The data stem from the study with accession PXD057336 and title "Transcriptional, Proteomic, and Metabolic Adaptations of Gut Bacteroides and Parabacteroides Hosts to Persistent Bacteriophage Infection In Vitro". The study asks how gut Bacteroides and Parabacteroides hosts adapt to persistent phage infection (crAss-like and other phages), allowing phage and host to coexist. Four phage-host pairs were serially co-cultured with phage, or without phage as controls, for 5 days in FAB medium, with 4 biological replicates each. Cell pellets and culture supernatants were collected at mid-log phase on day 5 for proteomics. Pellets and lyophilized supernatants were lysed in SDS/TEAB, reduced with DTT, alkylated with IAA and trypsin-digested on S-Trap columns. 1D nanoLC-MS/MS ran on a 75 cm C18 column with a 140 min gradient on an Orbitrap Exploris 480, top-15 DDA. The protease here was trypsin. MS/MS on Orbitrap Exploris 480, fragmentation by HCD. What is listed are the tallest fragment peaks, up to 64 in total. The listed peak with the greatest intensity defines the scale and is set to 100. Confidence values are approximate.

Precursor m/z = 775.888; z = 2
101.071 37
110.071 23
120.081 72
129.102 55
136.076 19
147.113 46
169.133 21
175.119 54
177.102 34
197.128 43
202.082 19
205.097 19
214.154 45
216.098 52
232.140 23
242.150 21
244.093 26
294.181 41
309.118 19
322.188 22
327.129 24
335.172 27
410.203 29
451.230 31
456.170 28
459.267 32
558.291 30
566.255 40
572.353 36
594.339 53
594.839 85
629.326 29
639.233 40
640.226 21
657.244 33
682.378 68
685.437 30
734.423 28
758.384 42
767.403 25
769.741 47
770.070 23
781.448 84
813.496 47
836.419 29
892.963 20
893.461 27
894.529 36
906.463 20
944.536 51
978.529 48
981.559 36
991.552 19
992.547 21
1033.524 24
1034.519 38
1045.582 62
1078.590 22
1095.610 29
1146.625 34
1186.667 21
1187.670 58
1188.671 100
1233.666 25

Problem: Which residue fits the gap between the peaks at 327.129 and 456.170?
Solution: The peaks are 129.041 apart, matching glutamate (E) with residue mass 129.043.

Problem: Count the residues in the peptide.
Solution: 14 amino acid residues.

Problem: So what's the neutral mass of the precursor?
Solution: From (m/z − 1.00728) × 2 we get 1549.761 Da.

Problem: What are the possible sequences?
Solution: [-17.0265]-QTNENSIVSTTVFK
Confidence: almost certain

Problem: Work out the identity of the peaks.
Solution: 101.07 -> immonium Q, 120.08 -> immonium F, 129.10 -> y1-H2O, 147.11 -> y1, 294.18 -> y2, 309.12 -> b3-H2O, 327.13 -> b3, 456.17 -> b4, 639.23 -> b6-H2O, 640.23 -> b6-NH3, 657.24 -> b6, 682.38 -> y6, 781.45 -> y7, 894.53 -> y8, 981.56 -> y9, 1078.59 -> y10-NH3, 1095.61 -> y10
Looks chimeric with: GFNSTTMQIINLGR/2 at m/z 776.40, with 175.12 -> y1, 205.10 -> b2, 232.14 -> y2, 459.27 -> y4, 572.35 -> y5, 685.44 -> y6, 813.50 -> y7, 944.54 -> y8, 1045.58 -> y9, 1146.63 -> y10, 1233.67 -> y11